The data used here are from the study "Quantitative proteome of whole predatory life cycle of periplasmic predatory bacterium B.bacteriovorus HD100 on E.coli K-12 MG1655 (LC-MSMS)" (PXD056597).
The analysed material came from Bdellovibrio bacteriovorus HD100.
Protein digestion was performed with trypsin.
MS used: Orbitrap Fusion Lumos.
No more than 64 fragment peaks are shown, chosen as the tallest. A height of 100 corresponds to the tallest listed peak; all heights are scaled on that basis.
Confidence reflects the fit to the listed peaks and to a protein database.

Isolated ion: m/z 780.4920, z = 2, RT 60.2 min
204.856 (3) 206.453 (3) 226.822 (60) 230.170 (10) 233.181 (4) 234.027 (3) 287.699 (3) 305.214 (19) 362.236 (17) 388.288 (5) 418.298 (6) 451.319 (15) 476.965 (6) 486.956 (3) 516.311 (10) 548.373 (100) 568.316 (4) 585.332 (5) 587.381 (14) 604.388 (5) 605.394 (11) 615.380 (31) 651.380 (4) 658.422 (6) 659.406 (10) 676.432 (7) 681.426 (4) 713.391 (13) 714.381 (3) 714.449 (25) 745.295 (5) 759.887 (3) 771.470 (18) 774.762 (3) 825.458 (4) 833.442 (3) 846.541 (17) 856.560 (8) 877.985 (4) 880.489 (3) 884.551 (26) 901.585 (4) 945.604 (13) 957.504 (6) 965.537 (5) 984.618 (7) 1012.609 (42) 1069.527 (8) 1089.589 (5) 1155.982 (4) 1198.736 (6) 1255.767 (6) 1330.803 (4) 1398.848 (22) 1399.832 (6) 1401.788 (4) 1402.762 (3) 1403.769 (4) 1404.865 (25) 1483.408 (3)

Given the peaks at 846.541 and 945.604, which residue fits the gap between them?
The gap comes to 99.063. The residue that fits is valine (V), residue mass 99.068.

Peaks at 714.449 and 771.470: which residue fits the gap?
Observed difference: 57.021. Matching residue: glycine (G). Residue mass: 57.021.

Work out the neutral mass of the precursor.
The value is 1558.969 Da, the product of (m/z − 1.00728) and 2.

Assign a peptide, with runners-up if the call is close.
[+304.2071]-GPGVVGLQPK[+304.2071], probability 99%

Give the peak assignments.
305.214 tag ion, 362.236 b1+, 451.319 y1+, 516.311 b3+, 548.373 y2+, 587.381 a4+, 615.380 b4+, 658.422 y3-H2O+, 659.406 y3-NH3+, 676.432 y3+, 714.449 b5+, 771.470 b6+, 846.541 y5+, 856.560 a7+, 884.551 b7+, 945.604 y6+, 984.618 a8+, 1012.609 b8+, 1198.736 y9+

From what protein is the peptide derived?
Protein ApaG (apaG, Q6MK56), residues 66 to 75.